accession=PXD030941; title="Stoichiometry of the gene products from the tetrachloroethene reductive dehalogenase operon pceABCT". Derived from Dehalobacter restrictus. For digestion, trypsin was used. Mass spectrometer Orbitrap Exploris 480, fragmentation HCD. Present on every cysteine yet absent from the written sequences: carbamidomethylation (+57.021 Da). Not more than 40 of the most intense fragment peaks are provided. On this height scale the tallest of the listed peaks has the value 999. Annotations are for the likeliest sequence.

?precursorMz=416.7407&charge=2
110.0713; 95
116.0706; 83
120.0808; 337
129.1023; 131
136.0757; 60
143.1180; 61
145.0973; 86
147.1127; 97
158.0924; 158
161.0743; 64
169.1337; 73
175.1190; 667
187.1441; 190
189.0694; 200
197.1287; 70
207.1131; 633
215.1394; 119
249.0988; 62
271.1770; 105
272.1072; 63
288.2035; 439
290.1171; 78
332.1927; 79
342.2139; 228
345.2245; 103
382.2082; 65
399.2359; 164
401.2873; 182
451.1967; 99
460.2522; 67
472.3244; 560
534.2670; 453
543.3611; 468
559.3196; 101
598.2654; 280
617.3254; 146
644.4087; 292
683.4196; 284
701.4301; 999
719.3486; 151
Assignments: 175.1190 (y1), 288.2035 (y2), 401.2873 (y3), 472.3244 (y4), 543.3611 (y5), 644.4087 (y6), 701.4301 (y7), 189.0694 (b2), 290.1171 (b3), 158.0924 (y1-NH3), 271.1770 (y2-NH3), 683.4196 (y7-H2O), 342.2139 (y7-H2O²⁺), 272.1072 (b3-H2O), 161.0743 (a2)
Likeliest peptide: MGTAALLR (prob. 0.99)
Modifications: none
Elemental formula: C35H65N11O10S
Share of listed intensity explained: 56%
Backbone bonds with an ion: 7 of 7
Source protein: Amidohydrolase family protein (GQ588_12005, A0A857DKH9)
Protein positions: 192-199
Precursor neutral mass: 831.467 Da
Order not fixed by the main ion series: none